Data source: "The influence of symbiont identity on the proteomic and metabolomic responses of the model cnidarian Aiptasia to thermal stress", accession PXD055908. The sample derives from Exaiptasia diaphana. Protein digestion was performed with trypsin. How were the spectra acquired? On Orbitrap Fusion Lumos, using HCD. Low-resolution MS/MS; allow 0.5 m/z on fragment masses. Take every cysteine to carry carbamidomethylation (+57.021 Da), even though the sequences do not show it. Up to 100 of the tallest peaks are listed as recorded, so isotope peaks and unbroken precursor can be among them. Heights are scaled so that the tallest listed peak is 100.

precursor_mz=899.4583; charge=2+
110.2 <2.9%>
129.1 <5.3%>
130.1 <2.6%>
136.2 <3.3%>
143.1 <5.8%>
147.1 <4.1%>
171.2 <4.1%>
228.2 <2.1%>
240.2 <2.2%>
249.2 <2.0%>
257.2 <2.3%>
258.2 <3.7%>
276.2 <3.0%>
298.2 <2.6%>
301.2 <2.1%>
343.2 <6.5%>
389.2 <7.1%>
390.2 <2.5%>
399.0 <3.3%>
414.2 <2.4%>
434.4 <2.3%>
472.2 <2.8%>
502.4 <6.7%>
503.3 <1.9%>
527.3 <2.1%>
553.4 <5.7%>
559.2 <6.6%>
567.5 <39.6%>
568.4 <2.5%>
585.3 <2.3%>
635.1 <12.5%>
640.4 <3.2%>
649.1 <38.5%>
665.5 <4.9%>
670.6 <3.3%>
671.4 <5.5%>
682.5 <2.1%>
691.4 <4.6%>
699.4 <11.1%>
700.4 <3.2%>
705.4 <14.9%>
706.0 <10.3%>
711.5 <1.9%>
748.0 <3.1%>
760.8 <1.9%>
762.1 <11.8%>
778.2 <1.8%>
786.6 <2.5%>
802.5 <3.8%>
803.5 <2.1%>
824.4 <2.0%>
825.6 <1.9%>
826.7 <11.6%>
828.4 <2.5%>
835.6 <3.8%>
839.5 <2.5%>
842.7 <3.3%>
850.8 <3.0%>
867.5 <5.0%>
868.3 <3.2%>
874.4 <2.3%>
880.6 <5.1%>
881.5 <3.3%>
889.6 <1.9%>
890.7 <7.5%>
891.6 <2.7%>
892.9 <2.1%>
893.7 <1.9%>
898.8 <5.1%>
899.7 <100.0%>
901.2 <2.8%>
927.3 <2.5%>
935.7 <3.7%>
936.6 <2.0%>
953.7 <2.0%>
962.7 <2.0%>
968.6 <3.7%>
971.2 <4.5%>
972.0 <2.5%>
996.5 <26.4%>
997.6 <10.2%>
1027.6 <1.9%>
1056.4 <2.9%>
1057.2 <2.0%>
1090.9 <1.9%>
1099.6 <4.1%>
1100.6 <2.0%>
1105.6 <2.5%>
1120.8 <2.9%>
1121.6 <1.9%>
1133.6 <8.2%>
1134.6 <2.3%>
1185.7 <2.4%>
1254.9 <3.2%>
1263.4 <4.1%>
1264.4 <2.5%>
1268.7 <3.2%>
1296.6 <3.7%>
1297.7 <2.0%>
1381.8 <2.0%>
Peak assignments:
m/z 147.1: y1 +K
m/z 276.2: y2 +E
m/z 389.2: y3 +L
m/z 502.4: y4 +I
m/z 665.5: y5 +Y
m/z 802.5: y6 +H
m/z 1099.6: y9 +PAE
m/z 228.2: b2 +RA
m/z 343.2: b3 +D
m/z 472.2: b4 +E
m/z 585.3: b5 +L
m/z 699.4: b6 +N
m/z 399.0: b7(2+) +P
m/z 867.5: b8 +A
m/z 996.5: b9 +E
m/z 1133.6: b10 +H
m/z 1296.6: b11 +Y
m/z 649.1: b11(2+)
m/z 705.4: b12(2+) +I
m/z 762.1: b13(2+) +L
m/z 826.7: b14(2+) +E
m/z 258.2: y2-H2O
m/z 682.5: b6-NH3
m/z 671.4: a6
m/z 968.6: a9
m/z 1105.6: a10
m/z 1268.7: a11
m/z 1381.8: a12
m/z 567.5: b10(2+) or b5-H2O
m/z 890.7: prec-H2O(2+)
m/z 110.2: imm(H)
m/z 136.2: imm(Y)
m/z 390.2: y3 13C
m/z 503.3: y4 13C
m/z 700.4: b6 13C
m/z 803.5: y6 13C
m/z 868.3: b8 13C
m/z 997.6: b9 13C
m/z 1100.6: y9 13C
m/z 1134.6: b10 13C
m/z 1297.7: b11 13C
Best candidate: RADELNPAEHYILEK (0.99)
Mods: none | Theoretical neutral mass: 1796.9057 Da | Share of listed intensity explained: 50% | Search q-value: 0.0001 | Protein: Tight junction protein ZO-1-like (A0A913X555) | Species: Exaiptasia diaphana